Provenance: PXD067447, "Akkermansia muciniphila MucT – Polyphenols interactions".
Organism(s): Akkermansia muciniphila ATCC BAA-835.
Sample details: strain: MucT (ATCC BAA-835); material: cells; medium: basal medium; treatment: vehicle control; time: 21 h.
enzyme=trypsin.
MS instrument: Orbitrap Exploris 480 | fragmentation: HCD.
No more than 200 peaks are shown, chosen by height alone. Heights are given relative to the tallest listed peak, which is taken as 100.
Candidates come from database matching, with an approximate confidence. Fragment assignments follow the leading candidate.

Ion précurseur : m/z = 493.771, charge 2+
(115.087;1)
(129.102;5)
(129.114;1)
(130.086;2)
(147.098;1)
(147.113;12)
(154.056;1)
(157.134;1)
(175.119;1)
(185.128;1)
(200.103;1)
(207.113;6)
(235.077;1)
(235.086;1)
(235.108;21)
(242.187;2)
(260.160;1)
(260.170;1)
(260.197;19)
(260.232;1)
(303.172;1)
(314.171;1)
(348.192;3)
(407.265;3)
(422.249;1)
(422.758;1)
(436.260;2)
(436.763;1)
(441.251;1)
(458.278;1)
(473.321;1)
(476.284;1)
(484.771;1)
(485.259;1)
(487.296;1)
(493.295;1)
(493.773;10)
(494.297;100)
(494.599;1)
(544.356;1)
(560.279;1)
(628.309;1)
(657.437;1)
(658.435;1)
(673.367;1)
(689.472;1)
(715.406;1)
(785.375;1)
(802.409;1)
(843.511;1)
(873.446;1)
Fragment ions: 129.11 = imm R; 157.13 = a2; 175.12 = y1; 185.13 = b2; 303.17 = y2; 314.17 = b3; 485.26 = precursor-NH3++; 560.28 = y4; 673.37 = y5; 785.38 = y6-NH3; 802.41 = y6; 873.45 = y7
Candidate sequences:
  LAEIQEQR [90%]
PTMs: none
Molecular formula: C41H71N13O15
Calculated mass: 985.5193 Da
Protein match: Uncharacterized protein (Amuc_0349, B2UMY2)
Protein's organism: Akkermansia muciniphila